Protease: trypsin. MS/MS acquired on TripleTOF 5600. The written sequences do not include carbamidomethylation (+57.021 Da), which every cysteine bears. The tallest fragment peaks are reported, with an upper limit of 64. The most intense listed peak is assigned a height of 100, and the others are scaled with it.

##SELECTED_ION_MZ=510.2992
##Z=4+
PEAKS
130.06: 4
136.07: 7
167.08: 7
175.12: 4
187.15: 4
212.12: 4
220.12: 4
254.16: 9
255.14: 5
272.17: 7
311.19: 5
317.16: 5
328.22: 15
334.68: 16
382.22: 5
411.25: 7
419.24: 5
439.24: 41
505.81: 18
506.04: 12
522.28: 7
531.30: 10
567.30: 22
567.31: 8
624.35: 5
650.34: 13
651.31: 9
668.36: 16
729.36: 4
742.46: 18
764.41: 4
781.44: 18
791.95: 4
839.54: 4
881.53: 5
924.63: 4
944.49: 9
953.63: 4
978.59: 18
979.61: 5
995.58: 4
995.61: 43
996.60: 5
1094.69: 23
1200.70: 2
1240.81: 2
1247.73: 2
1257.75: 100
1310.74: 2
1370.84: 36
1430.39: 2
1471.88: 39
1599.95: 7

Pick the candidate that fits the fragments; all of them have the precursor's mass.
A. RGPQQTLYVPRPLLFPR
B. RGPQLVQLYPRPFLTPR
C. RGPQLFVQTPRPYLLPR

Option A: RGPQQTLYVPRPLLFPR.

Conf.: 0.99
Annotated peaks:
y1: 175.12
y2: 272.17
y3: 419.24
y6: 742.46
y8: 995.61
y9: 1094.69
y10: 1257.75
y11: 1370.84
y12: 1471.88
y13: 1599.95
b4: 439.24
b4(2+): 220.12
b5: 567.30
b6(2+): 334.68
b7: 781.44
b8: 944.49
b9(2+): 522.28
y2-H2O: 254.16
y2-NH3: 255.14
y7-NH3: 881.53
y8-NH3: 978.59
y13-NH3(2+): 791.95
b6-H2O: 650.34
b6-NH3: 651.31
b7-NH3: 764.41
precursor-NH3(4+): 506.04
immonium Y: 136.07